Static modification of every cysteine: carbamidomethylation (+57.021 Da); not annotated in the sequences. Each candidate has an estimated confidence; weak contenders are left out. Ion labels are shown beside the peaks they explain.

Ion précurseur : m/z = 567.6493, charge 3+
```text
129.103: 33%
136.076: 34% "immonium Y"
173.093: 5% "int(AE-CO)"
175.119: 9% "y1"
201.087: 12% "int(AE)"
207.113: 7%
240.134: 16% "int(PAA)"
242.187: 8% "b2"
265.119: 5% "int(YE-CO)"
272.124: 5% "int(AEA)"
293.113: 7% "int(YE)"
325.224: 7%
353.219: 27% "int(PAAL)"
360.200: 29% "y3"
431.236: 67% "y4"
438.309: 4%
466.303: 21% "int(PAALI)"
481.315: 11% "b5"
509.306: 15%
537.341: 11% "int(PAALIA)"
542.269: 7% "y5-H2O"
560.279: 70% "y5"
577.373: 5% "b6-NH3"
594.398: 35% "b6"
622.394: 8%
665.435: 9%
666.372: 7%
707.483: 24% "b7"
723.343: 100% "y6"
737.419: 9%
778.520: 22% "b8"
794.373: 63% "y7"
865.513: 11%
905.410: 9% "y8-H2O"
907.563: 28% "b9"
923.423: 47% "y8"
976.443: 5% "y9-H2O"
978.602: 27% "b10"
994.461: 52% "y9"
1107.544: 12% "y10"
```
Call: IKPAALIAEAYEAGQR
Certainty: very strong
Precursor mass error: +0.2 ppm; Matched intensity: 88%; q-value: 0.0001; Protein's organism: Trichoplusia ni; Precursor neutral mass: 1699.926 Da; Residues whose order the peaks leave open: I1-K2, P3-A5, G14-Q15

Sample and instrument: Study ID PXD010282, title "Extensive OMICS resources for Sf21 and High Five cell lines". Species listed for the study: Spodoptera frugiperda and Trichoplusia ni. Conditions of this sample: strain: High Five; material: cells; extract: tryptic peptides, high pH reversed-phase prefractionated; method: MaxQuant Andromeda peak list, HCD FTMS. Protease: trypsin. Note that fragments of known charge are reported as if singly charged.